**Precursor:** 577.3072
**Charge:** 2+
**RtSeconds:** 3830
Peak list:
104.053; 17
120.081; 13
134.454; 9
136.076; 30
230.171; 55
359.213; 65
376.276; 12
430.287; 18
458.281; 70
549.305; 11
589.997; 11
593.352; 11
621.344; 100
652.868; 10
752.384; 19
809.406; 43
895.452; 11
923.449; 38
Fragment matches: 104.053 (imm M), 136.076 (imm Y), 230.171 (intact tag), 359.213 (b1), 430.287 (a2), 458.281 (b2), 593.352 (a3), 621.344 (b3), 752.384 (b4), 809.406 (b5), 895.452 (a6), 923.449 (b6)
Likeliest peptide: [TMT6plex]-EVYMGNVL, 99%
PTMs: a TMT 6/10/11-plex tag on the N-terminus; Elemental formula: C49[13C]4H85N10[15N]O15S; Theoretical neutral mass: 1152.6052 Da; Bonds covered: 6 of 7; Protein: Acetyl-CoA acetyltransferase, mitochondrial (acat1, Q6AZA0); Protein's organism: Danio rerio; Cleavage: one end was not made by the enzyme

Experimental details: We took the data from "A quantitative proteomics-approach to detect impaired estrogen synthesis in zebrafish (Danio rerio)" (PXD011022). The sample was prepared from Danio rerio. Sample details: material: liver; time: 21 days exposure. Digestion protease: trypsin. Tandem mass spectra were obtained on Q Exactive.